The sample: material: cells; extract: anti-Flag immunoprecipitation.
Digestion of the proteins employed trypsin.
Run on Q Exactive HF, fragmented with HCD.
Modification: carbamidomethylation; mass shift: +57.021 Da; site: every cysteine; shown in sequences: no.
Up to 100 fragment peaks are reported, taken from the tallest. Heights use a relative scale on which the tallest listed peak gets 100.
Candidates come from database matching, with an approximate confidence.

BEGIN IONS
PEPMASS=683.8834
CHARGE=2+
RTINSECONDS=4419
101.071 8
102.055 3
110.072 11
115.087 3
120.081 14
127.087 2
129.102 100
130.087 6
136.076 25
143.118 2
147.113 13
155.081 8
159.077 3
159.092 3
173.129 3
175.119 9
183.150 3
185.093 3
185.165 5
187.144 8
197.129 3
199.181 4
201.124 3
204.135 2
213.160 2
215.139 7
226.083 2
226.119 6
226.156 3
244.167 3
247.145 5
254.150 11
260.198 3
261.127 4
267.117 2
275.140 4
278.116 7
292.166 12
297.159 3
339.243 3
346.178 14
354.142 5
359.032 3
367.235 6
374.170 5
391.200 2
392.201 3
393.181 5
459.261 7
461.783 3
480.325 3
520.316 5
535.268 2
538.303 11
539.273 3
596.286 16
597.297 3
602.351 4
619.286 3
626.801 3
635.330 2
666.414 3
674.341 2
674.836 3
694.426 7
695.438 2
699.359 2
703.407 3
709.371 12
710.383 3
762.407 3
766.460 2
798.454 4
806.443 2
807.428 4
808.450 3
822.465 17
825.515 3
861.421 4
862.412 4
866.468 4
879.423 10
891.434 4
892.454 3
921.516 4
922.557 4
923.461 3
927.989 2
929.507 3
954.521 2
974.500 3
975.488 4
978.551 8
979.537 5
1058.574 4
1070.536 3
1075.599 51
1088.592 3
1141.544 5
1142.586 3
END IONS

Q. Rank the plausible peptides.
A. YKPGVLLGFNMK
Probability: 99%

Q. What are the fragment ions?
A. imm(F) = 120.081, y1-H2O = 129.102, y1-NH3 = 130.087, imm(Y) = 136.076, y1 = 147.113, internal PGV = 254.150, y2-NH3 = 261.127, b2-NH3 = 275.140, b2 = 292.166, internal PGVL = 367.235, y3 = 392.201, y10++ = 538.303, y5 = 596.286, y11++ = 602.351, y6 = 709.371, y7 = 822.465, y8 = 921.516, y9 = 978.551, y10-NH3 = 1058.574, y10 = 1075.599

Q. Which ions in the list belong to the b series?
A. b2.

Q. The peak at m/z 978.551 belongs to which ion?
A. m/z 978.551 = y9; the last 9 residues (GVLLGFNMK), charge 1+.

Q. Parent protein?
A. Activity-dependent neuroprotector homeobox protein (ADNP, Q9H2P0), residues 818 to 829.

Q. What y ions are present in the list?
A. y1, y3, y5, y6, y7, y8, y9, y10 and y11.